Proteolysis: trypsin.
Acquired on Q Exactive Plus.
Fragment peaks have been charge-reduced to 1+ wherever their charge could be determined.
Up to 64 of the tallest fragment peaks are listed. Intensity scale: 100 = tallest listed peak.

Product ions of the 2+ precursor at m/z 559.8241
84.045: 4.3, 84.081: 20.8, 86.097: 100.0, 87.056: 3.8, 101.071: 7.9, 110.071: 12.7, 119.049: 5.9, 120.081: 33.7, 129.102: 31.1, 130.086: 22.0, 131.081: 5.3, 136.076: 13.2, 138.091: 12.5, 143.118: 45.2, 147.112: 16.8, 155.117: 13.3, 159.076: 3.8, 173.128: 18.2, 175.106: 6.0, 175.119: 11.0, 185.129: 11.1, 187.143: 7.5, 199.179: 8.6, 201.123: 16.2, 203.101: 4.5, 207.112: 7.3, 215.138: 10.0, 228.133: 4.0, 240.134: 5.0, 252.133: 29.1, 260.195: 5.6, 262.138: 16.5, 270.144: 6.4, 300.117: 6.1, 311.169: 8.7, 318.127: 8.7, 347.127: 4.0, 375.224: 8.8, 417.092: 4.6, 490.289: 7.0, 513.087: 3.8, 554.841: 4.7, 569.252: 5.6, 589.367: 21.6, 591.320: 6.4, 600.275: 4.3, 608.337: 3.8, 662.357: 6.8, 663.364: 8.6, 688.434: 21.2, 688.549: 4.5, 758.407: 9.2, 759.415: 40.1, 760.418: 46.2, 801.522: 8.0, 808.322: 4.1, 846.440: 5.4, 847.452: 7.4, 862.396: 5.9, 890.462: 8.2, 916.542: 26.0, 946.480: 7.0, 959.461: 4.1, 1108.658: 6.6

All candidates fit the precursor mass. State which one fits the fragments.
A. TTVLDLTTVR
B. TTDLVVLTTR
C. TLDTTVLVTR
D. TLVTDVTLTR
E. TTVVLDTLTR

B - TTDLVVLTTR. Matched b and y ions per candidate: 4 for A, 8 for B, 3 for C, 4 for D and 4 for E.

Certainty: 0.99
Assignments: 175.119 = y1, 490.289 = y4, 589.367 = y5, 688.434 = y6, 801.522 = y7, 916.542 = y8, 203.101 = b2, 318.127 = b3, 300.117 = b3-H2O, 175.106 = a2, 86.097 = imm(L/I)